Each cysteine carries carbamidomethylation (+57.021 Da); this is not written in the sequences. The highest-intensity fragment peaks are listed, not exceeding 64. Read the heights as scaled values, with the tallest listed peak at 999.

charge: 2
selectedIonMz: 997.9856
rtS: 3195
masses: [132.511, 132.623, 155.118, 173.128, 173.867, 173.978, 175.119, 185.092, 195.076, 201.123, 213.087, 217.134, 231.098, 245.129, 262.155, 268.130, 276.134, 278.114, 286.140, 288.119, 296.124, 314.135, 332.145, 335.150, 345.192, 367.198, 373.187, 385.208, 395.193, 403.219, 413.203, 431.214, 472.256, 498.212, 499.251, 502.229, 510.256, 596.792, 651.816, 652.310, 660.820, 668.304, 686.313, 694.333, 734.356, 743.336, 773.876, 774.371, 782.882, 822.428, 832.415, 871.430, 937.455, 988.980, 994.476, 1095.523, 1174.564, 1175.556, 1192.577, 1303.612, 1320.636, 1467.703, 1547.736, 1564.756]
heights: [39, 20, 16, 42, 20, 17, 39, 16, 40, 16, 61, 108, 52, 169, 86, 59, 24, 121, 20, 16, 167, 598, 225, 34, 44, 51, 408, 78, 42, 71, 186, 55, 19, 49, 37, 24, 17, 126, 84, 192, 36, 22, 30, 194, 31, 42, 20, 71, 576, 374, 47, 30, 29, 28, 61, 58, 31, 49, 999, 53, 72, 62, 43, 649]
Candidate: ETTVPFQPTGDKPVYCR
Probability: 0.99
Monoisotopic mass: 1993.9568 Da; Backbone bonds with an ion: 14 of 16; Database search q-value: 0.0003; Protein: Zinc-binding protein (GQ588_13545, A0A857DJQ1); Location: 72-88; Observed mass: 1993.957 Da
Fragment annotation: 173.128 internal TV-28, 175.119 y1, 201.123 internal TV, 213.087 b2-18, 217.134 internal PF-28, 231.098 b2, 245.129 internal PF, 276.134 internal FQ, 314.135 b3-18, 332.145 b3, 335.150 y2, 373.187 internal PFQ, 403.219 a4, 413.203 b4-18, 431.214 b4, 472.256 internal VPFQ, 498.212 y3, 499.251 internal PTGDK, 510.256 b5-18, 596.792 y10^2, 651.816 y11-18^2, 652.310 y11-17^2, 660.820 y11^2, 694.333 y5, 734.356 y12^2, 773.876 y13-18^2, 774.371 y13-17^2, 782.882 y13^2, 822.428 y6, 832.415 y14^2, 937.455 y7, 988.980 prec-18^2, 994.476 y8, 1095.523 y9, 1174.564 y10-18, 1175.556 y10-17, 1192.577 y10, 1303.612 y11-17, 1320.636 y11, 1467.703 y12, 1547.736 y13-17, 1564.756 y13

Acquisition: The peptides come from proteins digested with trypsin. Tandem mass spectra were obtained on Orbitrap Exploris 480 by means of HCD fragmentation.